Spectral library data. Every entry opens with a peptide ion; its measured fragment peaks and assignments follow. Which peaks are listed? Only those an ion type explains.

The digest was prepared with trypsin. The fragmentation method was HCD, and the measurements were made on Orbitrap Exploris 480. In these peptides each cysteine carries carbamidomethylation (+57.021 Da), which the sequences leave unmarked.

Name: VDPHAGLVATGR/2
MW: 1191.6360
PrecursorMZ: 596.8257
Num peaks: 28
157.109 3 y1-H2O
158.092 9 y1-NH3
175.119 37 y1
181.110 3 int(HA-CO)
187.109 3 a2
207.124 16 int(PH-CO)
209.103 11 int(HA)
235.119 69 int(PH)
306.156 9 int(PHA)
316.162 2 y3-NH3
404.226 7 y4
421.223 8 a4
432.246 3 y9-H2O++
441.251 64 y9++
449.214 5 b4
476.263 4 int(PHAGL)
480.772 12 y10-H2O++
489.777 80 y10++
503.293 13 y5
520.249 4 b5
547.289 3 y11++
575.328 13 int(PHAGLV)
587.816 3 precursor-H2O++
616.382 5 y6
673.399 56 y7
744.436 100 y8
881.495 17 y9
978.551 9 y10
Confidence in the match: almost certain

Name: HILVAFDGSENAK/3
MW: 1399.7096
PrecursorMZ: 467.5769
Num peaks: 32
120.081 100 imm. F
129.102 8 y1-H2O
130.086 2 y1-NH3
145.061 2 int(GS)
147.114 4 y1
201.123 2 y2-NH3
218.150 4 y2
223.155 16 a2
235.108 3 int(FD-CO)
251.150 18 b2
263.103 6 int(FD)
315.168 4 y3-NH3
332.193 6 y3
334.139 2 int(AFD)
346.223 10 b3-H2O
364.234 12 b3
388.146 2 int(GSEN)
435.309 2 a4
443.228 3 y4-H2O
461.237 5 y4
463.304 17 b4
506.346 6 a5
534.340 26 b5
548.269 5 y5
587.281 2 y6-H2O
605.287 21 y6
681.411 2 b6
702.310 7 y7-H2O
703.296 2 y7-NH3
720.317 17 y7
849.374 2 y8-H2O
867.382 3 y8
Confidence in the match: almost certain

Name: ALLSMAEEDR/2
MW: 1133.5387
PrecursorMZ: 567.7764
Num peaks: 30
157.134 79 a2
158.093 2 y1-NH3
173.129 7 int(LS-CO)
175.091 2 int(MA-CO)
175.119 24 y1
185.129 61 b2
191.085 2 int(SM-CO)
199.180 5 int(LL-CO)
201.088 3 int(AE)
201.123 9 int(LS)
203.085 2 int(MA)
219.082 3 int(SM)
227.176 3 int(LL)
259.093 2 int(EE)
273.118 2 y2-NH3
290.148 10 y2
298.214 6 b3
367.234 3 b4-H2O
375.657 2 y6++
385.247 2 b4
419.187 10 y3
523.251 2 y9-H2O++
548.234 14 y4
602.237 2 y5-NH3
619.269 41 y5
750.308 37 y6
819.331 5 y7-H2O
837.341 100 y7
932.420 4 y8-H2O
950.424 59 y8
Confidence in the match: almost certain

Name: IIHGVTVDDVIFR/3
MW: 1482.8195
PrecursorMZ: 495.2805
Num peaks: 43
120.081 39 imm. F
158.093 6 y1-NH3
173.129 10 int(VT-CO)
175.119 38 y1
183.113 4 int(VT-H2O)
185.166 7 int(VI-CO)
187.108 12 int(VD-CO)
195.087 14 int(HG)
199.181 6 a2
201.123 11 int(VT)
203.067 3 int(DD-CO)
213.158 2 int(VI)
215.104 7 int(VD)
218.140 3 y3++
231.062 9 int(DD)
233.165 8 int(IF-CO)
251.150 3 int(IH)
261.160 7 int(IF)
294.157 9 int(HGV)
305.160 13 y2-NH3
308.170 4 int(IHG)
322.187 47 y2
330.130 8 int(VDD)
346.223 3 b3-H2O
364.235 21 b3
395.207 5 int(HGVT)
407.239 3 int(IHGV)
421.255 18 b4
435.272 100 y3
475.752 3 b9++
492.332 8 a5
520.324 21 b5
534.342 36 y4
603.363 26 b6-H2O
621.373 30 b6
649.368 37 y5
702.432 6 b7-H2O
720.440 5 b7
747.368 3 y6-NH3
764.395 48 y6
835.460 5 b8
863.470 4 y7
950.496 20 b9
Confidence in the match: almost certain

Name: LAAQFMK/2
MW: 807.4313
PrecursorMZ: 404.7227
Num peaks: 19
120.081 17 imm. F
129.102 19 y1-H2O
130.086 14 y1-NH3
143.082 5 int(AA)
147.113 35 y1
157.134 96 a2
185.129 41 b2
200.103 44 int(AQ)
271.140 33 int(AAQ)
278.153 32 y2
347.171 40 int(AQF)
407.175 4 int(QFM)
418.210 18 int(AAQF)
425.222 45 y3
535.270 8 y4-H2O
536.254 16 y4-NH3
553.282 13 y4
624.317 79 y5
695.355 100 y6
Confidence in the match: almost certain

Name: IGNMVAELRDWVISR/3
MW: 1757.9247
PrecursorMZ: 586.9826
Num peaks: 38
143.118 24 a2
158.093 1 y1-NH3
159.092 2 imm. W
171.113 13 b2
172.072 5 int(GN)
175.119 11 y1
185.165 1 int(VI-CO)
201.124 3 int(IS)
213.161 1 int(VI)
218.096 3 int(NM-CO)
245.128 7 y2-NH3
246.092 3 int(NM)
262.152 3 y2
285.156 17 b3
300.157 2 int(VAE)
303.114 5 int(GNM)
358.211 1 y3-NH3
375.235 4 y3
402.181 2 int(GNMV)
466.259 2 y7++
474.305 2 y4
522.802 20 y8++
622.842 41 y10++
660.382 12 y5
663.373 3 y11-H2O++
672.375 45 y11++
728.888 2 y12-H2O++
737.895 23 y12++
775.417 4 y6
786.402 4 y13-NH3++
794.918 32 y13++
814.419 2 y14-H2O++
814.917 18 y14-NH3++
823.427 100 y14++
1027.570 3 y8-NH3
1156.615 2 y9-NH3
1227.645 7 y10-NH3
1326.716 2 y11-NH3
Confidence in the match: almost certain